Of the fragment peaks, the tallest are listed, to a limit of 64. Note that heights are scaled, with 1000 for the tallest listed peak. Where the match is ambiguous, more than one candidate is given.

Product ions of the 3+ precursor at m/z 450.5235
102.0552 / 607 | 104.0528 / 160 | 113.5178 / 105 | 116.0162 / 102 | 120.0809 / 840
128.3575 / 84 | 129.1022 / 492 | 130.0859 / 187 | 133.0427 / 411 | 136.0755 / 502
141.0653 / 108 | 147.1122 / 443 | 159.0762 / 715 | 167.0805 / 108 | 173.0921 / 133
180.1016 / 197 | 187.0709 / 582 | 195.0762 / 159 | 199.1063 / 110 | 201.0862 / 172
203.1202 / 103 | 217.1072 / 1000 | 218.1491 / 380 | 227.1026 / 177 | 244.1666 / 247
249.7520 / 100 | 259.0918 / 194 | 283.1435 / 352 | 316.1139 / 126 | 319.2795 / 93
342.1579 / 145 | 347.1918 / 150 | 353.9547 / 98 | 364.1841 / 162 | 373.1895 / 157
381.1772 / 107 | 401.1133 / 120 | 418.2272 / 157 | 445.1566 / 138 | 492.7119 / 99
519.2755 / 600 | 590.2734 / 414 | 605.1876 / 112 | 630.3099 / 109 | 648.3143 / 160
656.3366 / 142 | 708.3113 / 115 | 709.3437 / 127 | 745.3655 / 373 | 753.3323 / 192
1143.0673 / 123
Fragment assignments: y1 (147.1122), y2 (218.1491), y3 (347.1918), y4 (418.2272), y5 (519.2755), y6 (648.3143), y7 (745.3655), y7++ (373.1895), b2 (187.0709), b3 (316.1139), b4 (445.1566), b5 (605.1876), y1-H2O (129.1022), y1-NH3 (130.0859), y6-H2O (630.3099), y7-H2O++ (364.1841), a2 (159.0762), imm(E) (102.0552), imm(C(cam)) (133.0427)
Proposed peptide: DAEEC[+57.0215]PETAEAK
Reliability: very strong
PTMs: carbamidomethylation on C5
Calculated monoisotopic mass: 1348.5453 Da
Explained intensity: 47%
Cleavages seen: 10 of 11
Protein: Serine/threonine-protein phosphatase 6 regulatory subunit 3 (PPP6R3, Q5H9R7)
Species: Homo sapiens
Measured neutral mass: 1348.549 Da
Order taken from the database: D1-A2

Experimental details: Species sampled: Homo sapiens. Sample conditions: material: colorectal tissue, microdissected cells (FFPE); clinical group: adenoma. Digestion of the proteins employed trypsin. The spectra were recorded with HCD fragmentation.